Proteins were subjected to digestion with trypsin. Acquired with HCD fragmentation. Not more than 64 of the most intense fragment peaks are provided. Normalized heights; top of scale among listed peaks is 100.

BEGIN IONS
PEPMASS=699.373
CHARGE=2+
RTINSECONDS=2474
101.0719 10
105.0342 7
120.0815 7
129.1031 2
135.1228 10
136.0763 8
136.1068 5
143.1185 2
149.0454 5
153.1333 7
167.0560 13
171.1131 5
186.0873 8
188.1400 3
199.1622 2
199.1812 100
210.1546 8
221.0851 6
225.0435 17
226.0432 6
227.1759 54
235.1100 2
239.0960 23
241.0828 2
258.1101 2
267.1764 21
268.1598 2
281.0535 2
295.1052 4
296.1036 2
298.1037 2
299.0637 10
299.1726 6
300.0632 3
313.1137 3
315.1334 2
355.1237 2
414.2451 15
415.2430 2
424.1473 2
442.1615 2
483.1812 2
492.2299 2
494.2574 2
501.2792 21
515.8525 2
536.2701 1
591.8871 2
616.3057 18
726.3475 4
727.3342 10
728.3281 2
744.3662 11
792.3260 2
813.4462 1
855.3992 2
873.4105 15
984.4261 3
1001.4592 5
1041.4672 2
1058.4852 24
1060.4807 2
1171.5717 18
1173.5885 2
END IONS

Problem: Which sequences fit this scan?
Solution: IILGQEQDSFGGK(+6.02) (very strong, 99%)

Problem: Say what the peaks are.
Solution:
101.0719 → imm Q
120.0815 → imm F
135.1228 → y1-H2O
136.1068 → y1-NH3
143.1185 → internal LG-CO
153.1333 → y1
171.1131 → internal LG
186.0873 → internal GQ
199.1812 → a2
210.1546 → y2
227.1759 → b2
235.1100 → internal SF
258.1101 → internal QE
267.1764 → y3
299.1726 → internal LGQ
315.1334 → internal GQE
414.2451 → y4
492.2299 → y9-H2O++
501.2792 → y5
616.3057 → y6
726.3475 → y7-H2O
727.3342 → y7-NH3
744.3662 → y7
855.3992 → y8-H2O
873.4105 → y8
1001.4592 → y9
1041.4672 → y10-NH3
1058.4852 → y10
1171.5717 → y11

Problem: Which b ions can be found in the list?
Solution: b2.

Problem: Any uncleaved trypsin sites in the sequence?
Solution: No, none.

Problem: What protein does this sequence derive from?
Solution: Pentraxin family member (Mptx2, D3YYJ7), residues 150 to 162.

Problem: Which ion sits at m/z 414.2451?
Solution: m/z 414.2451 is y4: the last 4 residues (FGGK), charge 1+.